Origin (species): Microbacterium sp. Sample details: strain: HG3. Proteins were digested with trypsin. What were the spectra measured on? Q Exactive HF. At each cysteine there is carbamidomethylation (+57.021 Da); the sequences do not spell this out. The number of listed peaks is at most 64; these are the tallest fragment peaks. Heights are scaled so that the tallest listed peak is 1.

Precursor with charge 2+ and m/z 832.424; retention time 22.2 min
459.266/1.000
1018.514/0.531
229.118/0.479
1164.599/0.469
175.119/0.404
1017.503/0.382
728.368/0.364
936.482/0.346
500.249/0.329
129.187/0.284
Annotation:
y1: 175.12
y4: 459.27
y7: 728.37
y11: 1164.60
b2: 229.12
b4: 500.25
b8: 936.48
Peptide call: VEDRPLPEPGDGQVR - good, 90%
Mods: none | Monoisotopic mass: 1662.8325 Da | Bond coverage: 5 of 14 | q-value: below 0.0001 | Order not fixed by the main ion series: V1-E2, D3-R4, P5-E8, P9-D11, G12-V14